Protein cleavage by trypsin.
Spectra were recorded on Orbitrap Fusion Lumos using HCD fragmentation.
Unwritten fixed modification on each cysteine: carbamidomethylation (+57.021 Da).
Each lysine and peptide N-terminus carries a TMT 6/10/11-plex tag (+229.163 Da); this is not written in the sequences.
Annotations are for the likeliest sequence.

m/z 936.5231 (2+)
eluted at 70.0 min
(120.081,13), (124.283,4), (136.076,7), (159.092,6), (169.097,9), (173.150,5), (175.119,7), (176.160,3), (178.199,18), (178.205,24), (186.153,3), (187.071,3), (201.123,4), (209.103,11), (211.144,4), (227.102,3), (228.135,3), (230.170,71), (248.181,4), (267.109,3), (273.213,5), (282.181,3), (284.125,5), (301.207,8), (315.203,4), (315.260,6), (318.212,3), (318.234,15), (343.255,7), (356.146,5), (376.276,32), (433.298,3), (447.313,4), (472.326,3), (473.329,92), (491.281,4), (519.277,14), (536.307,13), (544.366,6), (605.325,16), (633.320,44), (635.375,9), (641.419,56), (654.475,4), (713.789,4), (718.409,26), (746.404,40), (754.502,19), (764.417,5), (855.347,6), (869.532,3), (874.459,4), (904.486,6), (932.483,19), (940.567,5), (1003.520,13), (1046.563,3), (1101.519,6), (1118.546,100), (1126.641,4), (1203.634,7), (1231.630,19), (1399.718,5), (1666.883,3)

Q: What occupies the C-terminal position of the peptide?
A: K (lysine).

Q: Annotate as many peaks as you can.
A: 376.28 y1, 473.33 y2, 544.37 y3, 641.42 y4, 754.50 y5, 869.53 y6, 940.57 y7, 1126.64 y8, 301.21 b1, 519.28 b2, 633.32 b3, 746.40 b4, 932.48 b5, 1003.52 b6, 1118.55 b7, 1231.63 b8, 1399.72 b10, 1101.52 b7-NH3, 273.21 a1, 491.28 a2, 605.33 a3, 718.41 a4, 904.49 a5, 1203.63 a8, 169.10 internal PA, 187.07 internal AD, 211.14 internal IP, 228.14 internal NI, 282.18 internal IPA, 159.09 imm(W), 230.17 intact tag

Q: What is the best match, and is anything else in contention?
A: AW[+31.9898]NIWADIPAPK (confidence 90%)

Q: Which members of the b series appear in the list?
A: b1, b2, b3, b4, b5, b6, b7, b8 and b10.